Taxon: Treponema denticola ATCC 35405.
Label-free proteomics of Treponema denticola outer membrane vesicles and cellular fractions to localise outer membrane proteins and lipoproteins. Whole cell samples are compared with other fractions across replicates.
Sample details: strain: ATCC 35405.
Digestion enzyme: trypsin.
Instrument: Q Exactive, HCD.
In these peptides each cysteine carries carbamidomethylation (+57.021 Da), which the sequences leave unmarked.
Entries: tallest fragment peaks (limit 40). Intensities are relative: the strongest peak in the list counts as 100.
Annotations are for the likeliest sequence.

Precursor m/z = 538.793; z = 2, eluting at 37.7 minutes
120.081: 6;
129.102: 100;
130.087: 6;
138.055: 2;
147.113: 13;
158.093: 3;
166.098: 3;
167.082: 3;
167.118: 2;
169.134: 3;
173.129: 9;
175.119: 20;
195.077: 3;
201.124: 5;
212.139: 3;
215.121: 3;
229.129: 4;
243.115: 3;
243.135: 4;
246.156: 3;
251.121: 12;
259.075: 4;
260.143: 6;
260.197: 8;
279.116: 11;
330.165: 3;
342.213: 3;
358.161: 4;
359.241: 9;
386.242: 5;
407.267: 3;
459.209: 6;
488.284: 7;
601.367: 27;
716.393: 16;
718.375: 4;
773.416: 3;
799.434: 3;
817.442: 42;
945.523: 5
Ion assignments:
mz,ion
175.119,y1
246.156,y2
359.241,y3
488.284,y4
601.367,y5
716.393,y6
817.442,y7
260.143,b2
158.093,y1-NH3
229.129,y2-NH3
342.213,y3-NH3
799.434,y7-H2O
243.115,b2-NH3
330.165,TDI internal
358.161,DIE internal
459.209,TDIE internal
Candidate peptides:
#1 MKTDIEIAR [99%]
Formula: C45H81N13O15S
Calculated monoisotopic mass: 1075.5696 Da
Explained intensity: 42%
Backbone bonds with an ion: 7 of 8
Protein: Formate--tetrahydrofolate ligase (fhs, Q73RR6)
Location: 1-9
Protein's organism: Treponema denticola
Precursor neutral mass: 1075.571 Da
Order not shown by the fragments: M1-K2